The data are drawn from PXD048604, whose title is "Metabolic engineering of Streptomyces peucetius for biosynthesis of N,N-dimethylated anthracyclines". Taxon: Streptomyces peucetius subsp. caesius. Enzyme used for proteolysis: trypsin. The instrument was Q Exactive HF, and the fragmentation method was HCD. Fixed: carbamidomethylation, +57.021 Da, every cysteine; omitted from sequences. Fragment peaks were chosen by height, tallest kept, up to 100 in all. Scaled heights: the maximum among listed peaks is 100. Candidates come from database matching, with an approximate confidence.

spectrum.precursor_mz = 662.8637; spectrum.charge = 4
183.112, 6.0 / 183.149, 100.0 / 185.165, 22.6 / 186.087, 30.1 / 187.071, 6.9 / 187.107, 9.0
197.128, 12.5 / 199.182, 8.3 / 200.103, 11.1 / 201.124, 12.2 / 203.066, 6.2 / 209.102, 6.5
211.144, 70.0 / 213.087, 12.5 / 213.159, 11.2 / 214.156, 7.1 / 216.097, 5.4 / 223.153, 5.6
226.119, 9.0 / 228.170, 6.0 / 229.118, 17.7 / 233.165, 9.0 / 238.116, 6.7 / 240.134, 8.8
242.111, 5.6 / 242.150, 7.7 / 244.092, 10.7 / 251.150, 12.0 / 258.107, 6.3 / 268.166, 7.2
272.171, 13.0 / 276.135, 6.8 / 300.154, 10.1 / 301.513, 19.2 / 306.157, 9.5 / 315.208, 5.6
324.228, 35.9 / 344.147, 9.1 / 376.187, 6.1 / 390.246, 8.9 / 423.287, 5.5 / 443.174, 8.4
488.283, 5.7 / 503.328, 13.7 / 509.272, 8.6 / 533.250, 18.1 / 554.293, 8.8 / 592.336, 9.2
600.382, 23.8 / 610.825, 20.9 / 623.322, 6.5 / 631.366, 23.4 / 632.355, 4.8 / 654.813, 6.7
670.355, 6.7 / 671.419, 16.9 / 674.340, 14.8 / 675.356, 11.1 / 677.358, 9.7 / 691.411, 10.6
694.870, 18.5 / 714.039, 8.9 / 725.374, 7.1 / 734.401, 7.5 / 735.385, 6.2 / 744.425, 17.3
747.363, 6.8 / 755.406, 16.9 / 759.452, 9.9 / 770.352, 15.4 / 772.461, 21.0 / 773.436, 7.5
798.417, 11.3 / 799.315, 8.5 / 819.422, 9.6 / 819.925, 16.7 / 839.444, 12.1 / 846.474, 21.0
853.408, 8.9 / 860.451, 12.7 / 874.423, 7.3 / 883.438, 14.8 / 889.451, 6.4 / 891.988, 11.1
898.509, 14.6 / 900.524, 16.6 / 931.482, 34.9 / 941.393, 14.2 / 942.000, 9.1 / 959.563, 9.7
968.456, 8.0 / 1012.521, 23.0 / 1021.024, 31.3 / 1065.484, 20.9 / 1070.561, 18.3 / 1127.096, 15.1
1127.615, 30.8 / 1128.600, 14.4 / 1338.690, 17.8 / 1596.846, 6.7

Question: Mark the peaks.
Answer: 390.246 = y3+ +SKR | 503.328 = y4+ +L | 759.452 = y6+ +QQ | 846.474 = y7+ +S | 959.563 = y8+ +L | 1338.690 = y11+ +SEY | 798.417 = y13++ +EK | 942.000 = y16++ +TSV | 1021.024 = y18++ +GT | 1070.561 = y19++ +V | 714.039 = y19+++ | 1127.096 = y20++ +L | 186.087 = b2+ +GQ | 839.444 = y14-NH3++ | 1012.521 = y18-NH3++ | 755.406 = b15-NH3++

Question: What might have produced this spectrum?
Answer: {"GQPILVGTTSVEKSEYLSQQLSKR": 0.99}

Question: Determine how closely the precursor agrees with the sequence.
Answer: Expected m/z 662.8618; deviation +2.9 ppm.

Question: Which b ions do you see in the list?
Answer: b2.

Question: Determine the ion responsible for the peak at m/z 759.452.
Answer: The peak at m/z 759.452 is the ion y6+, which here means the last 6 residues (QQLSKR), charge 1+.